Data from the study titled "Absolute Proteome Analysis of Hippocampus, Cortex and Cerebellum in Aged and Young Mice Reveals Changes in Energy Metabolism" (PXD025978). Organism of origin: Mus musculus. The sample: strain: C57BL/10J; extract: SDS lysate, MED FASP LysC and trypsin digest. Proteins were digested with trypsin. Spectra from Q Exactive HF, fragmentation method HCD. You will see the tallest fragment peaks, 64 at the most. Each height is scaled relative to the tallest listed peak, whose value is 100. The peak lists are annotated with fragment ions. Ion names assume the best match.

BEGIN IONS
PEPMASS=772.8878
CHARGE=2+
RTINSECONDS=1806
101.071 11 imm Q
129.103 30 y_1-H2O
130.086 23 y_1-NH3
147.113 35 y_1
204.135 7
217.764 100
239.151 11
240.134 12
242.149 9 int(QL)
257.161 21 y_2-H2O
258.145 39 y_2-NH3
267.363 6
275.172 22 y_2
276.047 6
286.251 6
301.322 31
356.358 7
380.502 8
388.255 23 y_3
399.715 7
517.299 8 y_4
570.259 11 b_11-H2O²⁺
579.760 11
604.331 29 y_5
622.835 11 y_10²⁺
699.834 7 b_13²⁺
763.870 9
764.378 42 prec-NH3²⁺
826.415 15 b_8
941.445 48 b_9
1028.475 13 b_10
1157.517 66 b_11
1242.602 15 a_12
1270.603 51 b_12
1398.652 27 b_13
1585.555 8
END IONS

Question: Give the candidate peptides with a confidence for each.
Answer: GGADRQQLDSELQK
Probability: 99%

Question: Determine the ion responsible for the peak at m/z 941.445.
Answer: The annotation at m/z 941.445 is b_9, which stands for the first 9 residues (GGADRQQLD), charge 1+.

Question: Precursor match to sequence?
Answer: The mass error is +1.3 ppm, as the calculated m/z is 772.8868.

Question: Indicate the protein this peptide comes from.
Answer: Voltage-dependent R-type calcium channel subunit alpha-1E (Cacna1e, Q61290), residues 1827 to 1840.

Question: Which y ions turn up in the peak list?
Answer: y1, y2, y3, y4, y5 and y10.